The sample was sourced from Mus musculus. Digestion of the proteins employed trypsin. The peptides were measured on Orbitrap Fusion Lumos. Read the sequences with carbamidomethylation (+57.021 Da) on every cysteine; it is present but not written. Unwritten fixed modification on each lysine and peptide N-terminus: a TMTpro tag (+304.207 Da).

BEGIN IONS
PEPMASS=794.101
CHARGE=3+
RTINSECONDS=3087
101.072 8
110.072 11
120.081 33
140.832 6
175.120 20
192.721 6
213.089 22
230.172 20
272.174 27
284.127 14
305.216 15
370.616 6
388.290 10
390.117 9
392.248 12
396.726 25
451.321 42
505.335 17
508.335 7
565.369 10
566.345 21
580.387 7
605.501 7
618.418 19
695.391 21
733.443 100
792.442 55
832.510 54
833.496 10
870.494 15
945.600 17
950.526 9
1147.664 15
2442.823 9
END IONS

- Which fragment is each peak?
  213.089 is internal DP, 284.127 is internal PDA, 305.216 is tag ion, 392.248 is b(1)+, 396.726 is y(4)++, 451.321 is y(1)+, 505.335 is b(2)+, 566.345 is y(2)+, 618.418 is b(3)+, 695.391 is y(3)+, 733.443 is b(4)+, 792.442 is y(4)+, 832.510 is b(5)+, 945.600 is b(6)+, 950.526 is y(6)+, 1147.664 is b(8)+

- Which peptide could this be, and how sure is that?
  SLLDVISDPDAGTPEDK, near certain, 99%

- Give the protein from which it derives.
  Sec1 family domain-containing protein 1 (Scfd1, Q8BRF7), residues 434 to 450.

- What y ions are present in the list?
  y1, y2, y3, y4 and y6.

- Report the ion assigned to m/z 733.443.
  The peak at m/z 733.443 comes from b(4)+, that is, the first 4 residues (SLLD), charge 1+.